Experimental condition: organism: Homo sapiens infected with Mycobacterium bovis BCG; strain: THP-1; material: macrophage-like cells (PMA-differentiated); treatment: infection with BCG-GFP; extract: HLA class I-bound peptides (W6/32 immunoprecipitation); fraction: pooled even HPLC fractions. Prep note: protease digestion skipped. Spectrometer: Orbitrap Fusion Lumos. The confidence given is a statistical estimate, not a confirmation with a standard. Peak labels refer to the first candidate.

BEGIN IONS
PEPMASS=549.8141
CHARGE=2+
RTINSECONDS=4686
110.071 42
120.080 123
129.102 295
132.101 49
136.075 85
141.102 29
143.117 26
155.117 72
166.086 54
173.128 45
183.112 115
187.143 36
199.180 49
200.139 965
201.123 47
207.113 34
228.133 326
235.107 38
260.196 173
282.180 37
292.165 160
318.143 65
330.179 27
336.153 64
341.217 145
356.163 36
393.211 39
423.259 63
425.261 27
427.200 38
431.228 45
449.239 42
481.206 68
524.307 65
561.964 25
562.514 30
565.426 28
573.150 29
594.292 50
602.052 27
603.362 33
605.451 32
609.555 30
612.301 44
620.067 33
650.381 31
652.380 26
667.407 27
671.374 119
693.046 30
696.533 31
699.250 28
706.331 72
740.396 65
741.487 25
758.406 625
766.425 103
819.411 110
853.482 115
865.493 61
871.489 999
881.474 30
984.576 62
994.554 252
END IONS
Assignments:
871.489	y7
200.139	a2
758.406	y6
228.133	b2
260.196	y2
292.165	internal YK
341.217	b3
120.080	immonium F
671.374	y5
183.112	internal LS-18
853.482	y7-18
136.075	immonium Y
740.396	y6-18
318.143	internal SFT-18
524.307	y4
336.153	internal SFT
423.259	y3
984.576	y8
132.101	y1
201.123	internal LS
173.128	internal LS-28
449.239	internal LSFT
393.211	internal TYK
235.107	internal SF
207.113	internal SF-28
Best hit: NLLSFTYKL 98%
Modified residues: none
Elemental formula: C53H83N11O14
Theoretical neutral mass: 1097.6121 Da
Bonds covered: 8 of 8
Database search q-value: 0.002
Precursor neutral mass: 1097.614 Da
Order taken from the database: none